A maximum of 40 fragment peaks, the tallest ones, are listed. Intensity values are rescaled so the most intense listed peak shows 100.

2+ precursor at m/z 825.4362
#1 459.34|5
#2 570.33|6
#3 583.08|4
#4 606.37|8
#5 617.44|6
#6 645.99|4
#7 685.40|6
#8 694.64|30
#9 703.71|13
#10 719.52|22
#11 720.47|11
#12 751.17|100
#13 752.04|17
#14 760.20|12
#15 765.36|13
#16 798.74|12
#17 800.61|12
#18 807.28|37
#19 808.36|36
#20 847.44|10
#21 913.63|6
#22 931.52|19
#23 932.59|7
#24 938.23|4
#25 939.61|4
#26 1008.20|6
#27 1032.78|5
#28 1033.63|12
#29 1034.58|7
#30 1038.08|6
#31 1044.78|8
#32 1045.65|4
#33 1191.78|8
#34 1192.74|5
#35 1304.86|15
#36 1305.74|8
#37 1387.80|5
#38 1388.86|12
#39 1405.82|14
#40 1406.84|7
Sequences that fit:
- ELDTFLQE[Carbamidomethyl]SALTLI (90%)
Modified residues: carbamidomethylation on E8
Error: +1.1 ppm
Matched intensity: 35%
Bonds covered: 7 of 13
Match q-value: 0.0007
Annotation: 459.34 is b4, 606.37 is b5, 617.44 is y6, 719.52 is b6, 720.47 is b6 isotope, 847.44 is b7, 913.63 is y8-18, 931.52 is y8, 932.59 is y8 isotope, 1033.63 is b8, 1034.58 is b8 isotope, 1044.78 is y9, 1045.65 is y9 isotope, 1304.86 is b11, 1305.74 is b11 isotope, 1387.80 is b12-18, 1388.86 is b12-17, 1405.82 is b12, 1406.84 is b12 isotope

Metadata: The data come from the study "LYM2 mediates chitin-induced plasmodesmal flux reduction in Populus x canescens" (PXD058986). Organism: Populus tremula x Populus alba. Sample conditions: strain: INRA 717-1B4; material: leaf; extract: chitin bead affinity pull-down, SDS-PAGE gel slice in-gel tryptic digest. The sample was digested using trypsin. Recorded on LTQ Orbitrap Velos. The fragment scans are low resolution (about ±0.5 m/z).